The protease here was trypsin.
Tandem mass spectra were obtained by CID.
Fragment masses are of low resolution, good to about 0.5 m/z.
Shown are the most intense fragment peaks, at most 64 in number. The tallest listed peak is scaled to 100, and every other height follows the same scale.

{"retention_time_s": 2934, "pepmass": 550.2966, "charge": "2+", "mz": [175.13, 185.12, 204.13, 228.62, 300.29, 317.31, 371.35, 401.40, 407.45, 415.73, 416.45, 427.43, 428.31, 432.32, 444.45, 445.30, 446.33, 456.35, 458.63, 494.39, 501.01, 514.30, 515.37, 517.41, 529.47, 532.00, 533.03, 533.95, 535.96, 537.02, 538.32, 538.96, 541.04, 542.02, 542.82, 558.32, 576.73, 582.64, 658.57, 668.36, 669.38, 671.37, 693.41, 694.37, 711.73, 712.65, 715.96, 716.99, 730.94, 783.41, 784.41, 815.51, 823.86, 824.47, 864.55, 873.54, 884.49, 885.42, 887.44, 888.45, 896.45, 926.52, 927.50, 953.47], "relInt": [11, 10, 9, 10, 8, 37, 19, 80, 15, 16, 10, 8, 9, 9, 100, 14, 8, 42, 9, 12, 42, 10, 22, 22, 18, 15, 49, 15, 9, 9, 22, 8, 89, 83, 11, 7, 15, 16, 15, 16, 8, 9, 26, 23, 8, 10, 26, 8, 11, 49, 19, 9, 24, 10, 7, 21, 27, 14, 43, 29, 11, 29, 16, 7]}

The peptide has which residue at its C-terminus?
That is lysine (K).

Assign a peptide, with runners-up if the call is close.
VLGHFNDIGK (firm, 99%)

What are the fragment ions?
204.13: y2 +GK
317.31: y3 +I
432.32: y4 +D
693.41: y6 +FN
415.73: y7++ +H
887.44: y8 +G
444.45: y8++
501.01: y9++ +L
407.45: b4
668.36: b6 +FN
783.41: b7 +D
896.45: b8 +I
953.47: b9 +G
300.29: y3-NH3
185.12: a2
541.04: parent-H2O++
669.38: b6 iso1
784.41: b7 iso1
888.45: y8 iso1

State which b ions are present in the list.
b4, b6, b7, b8 and b9.

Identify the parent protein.
F-ATPase gamma subunit (A0A8W8LM86), residues 137 to 146 (not unique: other genes encoding it, 3).